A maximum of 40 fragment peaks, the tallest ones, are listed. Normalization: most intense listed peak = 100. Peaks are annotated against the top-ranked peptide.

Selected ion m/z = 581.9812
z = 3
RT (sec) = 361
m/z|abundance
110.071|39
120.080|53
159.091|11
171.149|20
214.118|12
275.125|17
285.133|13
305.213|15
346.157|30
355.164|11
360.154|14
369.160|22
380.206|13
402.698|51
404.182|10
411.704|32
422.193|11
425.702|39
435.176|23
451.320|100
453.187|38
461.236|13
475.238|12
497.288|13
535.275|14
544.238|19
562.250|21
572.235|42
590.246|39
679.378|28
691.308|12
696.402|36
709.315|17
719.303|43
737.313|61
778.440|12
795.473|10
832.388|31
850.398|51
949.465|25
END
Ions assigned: {"451.320": "y1", "737.313": "b5", "120.080": "imm. F", "850.398": "b6", "719.303": "b5-H2O", "572.235": "b4-H2O", "425.702": "b6++", "590.246": "b4", "110.071": "imm. H", "453.187": "b3", "696.402": "y3", "832.388": "b6-H2O", "679.378": "y3-NH3", "949.465": "b7", "435.176": "b3-H2O", "369.160": "b5++", "562.250": "a4", "275.125": "internal HH", "709.315": "a5", "305.213": "cleaved tag", "535.275": "internal HHFL", "360.154": "b5-H2O++", "285.133": "internal HF", "497.288": "internal HFLV", "475.238": "b7++", "778.440": "y4-NH3", "214.118": "internal VN", "159.091": "imm. W", "422.193": "internal HHF", "795.473": "y4"}
Candidate peptides:
* EWHHFLVVNMK(tmtpro) [99%]
Formula: C76[13C]7H123N19[15N]2O18S
Monoisotopic mass: 1742.9251 Da
Intensity explained: 80%
Bonds covered: 7 of 10
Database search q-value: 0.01
From protein: Phosphatidylethanolamine-binding protein 1 (PEBP1, P30086)
Protein positions: 83-93
Organism: Homo sapiens
Precursor neutral mass: 1742.922 Da

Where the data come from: Organism(s): Homo sapiens. Digest: trypsin. Note that the data were acquired on Orbitrap Astral with HCD fragmentation.